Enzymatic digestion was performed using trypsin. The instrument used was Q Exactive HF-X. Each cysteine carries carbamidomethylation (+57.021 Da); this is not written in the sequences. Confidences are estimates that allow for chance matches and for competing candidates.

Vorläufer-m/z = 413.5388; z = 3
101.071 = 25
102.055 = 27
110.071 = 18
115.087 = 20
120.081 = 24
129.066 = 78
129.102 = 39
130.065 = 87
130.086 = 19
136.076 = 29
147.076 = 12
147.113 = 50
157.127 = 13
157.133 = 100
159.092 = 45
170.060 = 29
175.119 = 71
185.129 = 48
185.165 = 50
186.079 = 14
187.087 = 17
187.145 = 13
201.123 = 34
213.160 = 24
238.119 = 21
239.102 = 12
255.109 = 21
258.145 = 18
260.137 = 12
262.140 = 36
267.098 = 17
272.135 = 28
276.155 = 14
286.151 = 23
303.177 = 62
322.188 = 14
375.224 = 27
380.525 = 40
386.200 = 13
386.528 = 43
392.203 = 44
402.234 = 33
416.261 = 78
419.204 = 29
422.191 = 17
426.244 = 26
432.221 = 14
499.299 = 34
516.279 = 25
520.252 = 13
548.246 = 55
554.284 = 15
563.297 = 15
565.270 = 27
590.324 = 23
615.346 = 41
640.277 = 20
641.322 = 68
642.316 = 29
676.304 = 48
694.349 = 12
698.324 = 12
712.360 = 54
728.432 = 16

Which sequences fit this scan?
1) DRFEQM(+15.99)LQR (confidence 0.90)

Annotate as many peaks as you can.
y3 = 416.261, y1 = 175.119, y2 = 303.177, b4 = 548.246, b5 = 676.304, prec-CH4SO+++ = 392.203, y4-CH4SO = 499.299, b3 = 419.204, b2 = 272.135, Imm-E = 102.055, Imm-Q = 101.071, Imm-F = 120.081, y2-NH3 = 286.151, b2-NH3 = 255.109, y4 = 563.297, a4 = 520.252
Probable second peptide in the scan: VLVNPTGK, charge 2, m/z 414.25; its peaks: y1 = 147.113, b2 = 213.160, y4 = 402.234, y5 = 516.279, y6 = 615.346, y7 = 728.432